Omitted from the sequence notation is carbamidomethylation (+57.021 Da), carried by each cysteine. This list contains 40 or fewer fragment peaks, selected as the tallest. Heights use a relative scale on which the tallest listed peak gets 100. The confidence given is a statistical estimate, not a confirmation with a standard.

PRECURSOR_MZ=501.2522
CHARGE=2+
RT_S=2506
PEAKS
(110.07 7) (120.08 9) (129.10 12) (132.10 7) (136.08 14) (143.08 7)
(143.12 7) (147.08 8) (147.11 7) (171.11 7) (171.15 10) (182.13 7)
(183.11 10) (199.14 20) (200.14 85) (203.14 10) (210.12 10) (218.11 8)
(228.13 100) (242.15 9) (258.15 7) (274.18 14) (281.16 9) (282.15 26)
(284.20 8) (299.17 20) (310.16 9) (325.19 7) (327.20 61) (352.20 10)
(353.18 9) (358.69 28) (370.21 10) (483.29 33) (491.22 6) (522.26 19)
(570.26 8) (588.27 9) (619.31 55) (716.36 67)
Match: DGIPPPYDK (confidence 0.98)
Formula: C46H68N10O15 | Mass error: +3.3 ppm | Share of listed intensity explained: 29% | Bonds covered: 4 of 8 | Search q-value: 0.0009 | Taxon: Danio rerio | Observed mass: 1000.490 Da | Termini: one end was not made by the enzyme
Interpreted peaks:
* 147.11 = y1
* 522.26 = y4
* 619.31 = y5
* 310.16 = y5²⁺
* 716.36 = y6
* 358.69 = y6²⁺
* 129.10 = y1-H2O
* 258.15 = a3
* 570.26 = int(PPPYD)
* 136.08 = immonium Y

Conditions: Material from Danio rerio was analysed. Zebrafish carrying CRISPR knockout alleles of naa80, the actin N-terminal acetyltransferase, were used to test whether Naa80 acetylates actins in vivo. Skeletal muscle, heart and gut from wild-type, heterozygous and homozygous (two allele) adult fish were analysed by shotgun proteomics to read actin N-terminal acetylation status. Tissue lysis in NP-40 buffer, reduction/alkylation, protein aggregation capture on magnetic beads, trypsin/LysC digestion, C18 desalting; nanoLC 50 cm C18, 195 min gradient, Orbitrap Exploris 480 DDA Top15 HCD. Proteolysis: trypsin. Which instrument and fragmentation? Orbitrap Exploris 480 and HCD.